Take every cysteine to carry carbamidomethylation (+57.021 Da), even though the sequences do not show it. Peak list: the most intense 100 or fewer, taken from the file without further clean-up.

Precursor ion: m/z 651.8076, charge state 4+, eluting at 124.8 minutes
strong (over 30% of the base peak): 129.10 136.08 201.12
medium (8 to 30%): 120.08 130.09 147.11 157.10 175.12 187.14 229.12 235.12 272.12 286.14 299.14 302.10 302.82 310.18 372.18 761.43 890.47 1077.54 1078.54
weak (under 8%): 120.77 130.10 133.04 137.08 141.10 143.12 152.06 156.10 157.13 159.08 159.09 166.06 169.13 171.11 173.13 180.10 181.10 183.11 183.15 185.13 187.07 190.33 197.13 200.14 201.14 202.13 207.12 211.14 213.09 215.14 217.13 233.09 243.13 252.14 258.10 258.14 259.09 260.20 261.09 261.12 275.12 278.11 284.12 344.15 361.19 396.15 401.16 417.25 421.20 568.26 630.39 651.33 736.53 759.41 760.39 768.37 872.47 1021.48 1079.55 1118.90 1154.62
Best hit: GVDLDGIYYCPHHPDAIIEEYK
Est. probability: 0.90
Modified residues: only the fixed ones | Mass error: +0.4 ppm | Cleavages seen: 6 of 21 | Taxon: Proteus mirabilis | Order not fixed by the main ion series: G1-V2, L4-H13, P14-I18
Fragment matches: a2+ 129.10, y1-NH3+ 130.09, a2+ M+1 130.10, immonium C(cam) 133.04, immonium Y 136.08, immonium Y M+1 137.08, y1+ 147.11, b2+ 157.10, b3+ 272.12, PDA internal 284.12, LDG internal 286.14, y2+ 310.18, DLD internal 344.15, PHH internal 372.18, DLDG internal 401.16, y3-H2O+ 421.20, y4+ 568.26, y9+ 1077.54, y9+ M+1 1078.54, y9+ M+2 1079.55

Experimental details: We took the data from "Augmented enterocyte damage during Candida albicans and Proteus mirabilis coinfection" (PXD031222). Organisms in this study: Candida albicans and Proteus mirabilis HI4320. Pellets were bead-beaten in SDS lysis buffer; supernatants were concentrated on C4 SPE. Proteins were reduced, alkylated, acetone-precipitated and digested with trypsin/LysC. Nano-LC on a 50 cm C18 column, positive ESI, Q Exactive HF data-dependent Top15 HCD, label-free. The peptides result from digestion with trypsin. MS instrument: Q Exactive HF.